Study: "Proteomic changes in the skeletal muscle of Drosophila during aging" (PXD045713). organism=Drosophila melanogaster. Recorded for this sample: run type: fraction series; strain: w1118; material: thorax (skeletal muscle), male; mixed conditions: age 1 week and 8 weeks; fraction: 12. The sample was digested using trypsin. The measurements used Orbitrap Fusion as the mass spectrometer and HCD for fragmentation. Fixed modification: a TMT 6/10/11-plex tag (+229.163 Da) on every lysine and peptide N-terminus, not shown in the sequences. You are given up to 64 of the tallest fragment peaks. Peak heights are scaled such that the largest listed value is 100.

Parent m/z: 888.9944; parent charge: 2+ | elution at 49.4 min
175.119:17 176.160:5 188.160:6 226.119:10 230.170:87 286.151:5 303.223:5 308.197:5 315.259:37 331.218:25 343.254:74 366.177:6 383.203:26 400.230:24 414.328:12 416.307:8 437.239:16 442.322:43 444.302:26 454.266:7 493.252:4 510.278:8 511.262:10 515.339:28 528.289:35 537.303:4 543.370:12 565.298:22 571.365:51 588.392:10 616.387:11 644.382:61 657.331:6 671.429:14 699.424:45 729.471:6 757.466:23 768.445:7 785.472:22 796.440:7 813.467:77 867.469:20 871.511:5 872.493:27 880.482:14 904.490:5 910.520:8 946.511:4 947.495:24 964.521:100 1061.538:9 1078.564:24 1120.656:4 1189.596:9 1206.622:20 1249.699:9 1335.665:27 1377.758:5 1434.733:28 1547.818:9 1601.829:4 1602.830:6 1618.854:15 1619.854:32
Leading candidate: LVEQNPPLEQPQR
Reliability: 99%
Other possibilities: none close
Modified residues: only the fixed ones
Precursor mass error: +0.5 ppm
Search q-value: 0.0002
Observed mass: 1775.974 Da
Ion assignments:
175.119,y1
400.230,y3
528.289,y4
657.331,y5
867.469,y7
964.521,y8
1078.564,y9
1206.622,y10
1335.665,y11
1434.733,y12
343.254,b1
442.322,b2
571.365,b3
699.424,b4
813.467,b5
910.520,b6
1120.656,b8
1249.699,b9
1377.758,b10
286.151,y2-NH3
383.203,y3-NH3
510.278,y4-H2O
511.262,y4-NH3
946.511,y8-H2O
947.495,y8-NH3
1061.538,y9-NH3
1189.596,y10-NH3
796.440,b5-NH3
315.259,a1
414.328,a2
543.370,a3
671.429,a4
785.472,a5
880.482,precursor-NH3^2
226.119,internal QP
308.197,internal PPL
437.239,internal PPLE
565.298,internal PPLEQ
230.170,tag ion